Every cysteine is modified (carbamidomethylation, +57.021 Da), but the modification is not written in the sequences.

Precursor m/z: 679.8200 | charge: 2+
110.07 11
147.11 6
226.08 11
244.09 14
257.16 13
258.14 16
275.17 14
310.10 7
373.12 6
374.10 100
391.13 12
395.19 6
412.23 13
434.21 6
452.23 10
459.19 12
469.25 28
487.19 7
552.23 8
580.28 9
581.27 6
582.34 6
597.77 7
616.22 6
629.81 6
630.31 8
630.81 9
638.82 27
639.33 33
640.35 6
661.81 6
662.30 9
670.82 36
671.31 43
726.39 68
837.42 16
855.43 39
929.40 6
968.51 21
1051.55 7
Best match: QDM[+15.9949]LESGLGHQK
Reliability: very high
Lower-ranked matches: nothing close
Modifications: oxidation on M3
Error: -3.1 ppm
Source protein: Nesprin-4 (SYNE4, Q8N205)
Species: Homo sapiens
Neutral mass: 1357.625 Da
Order taken from the database: Q1-D2, S6-L8
Peaks accounted for:
110.07,imm. H
147.11,y1
226.08,b2-H2O
244.09,b2
257.16,y2-H2O
258.14,y2-NH3
275.17,y2
373.12,b3-H2O
374.10,b3-NH3
391.13,b3
412.23,y3
452.23,y4-NH3
469.25,y4
487.19,b4-NH3
597.77,b11-H2O++
616.22,b5-NH3
670.82,prec-H2O++
671.31,prec-NH3++
726.39,y7
837.42,y8-H2O
855.43,y8
929.40,b9-H2O
968.51,y9
1051.55,y10-CH4SO

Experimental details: organism=Homo sapiens. Enzymatic digestion was performed using trypsin. Precursor fragmentation: HCD.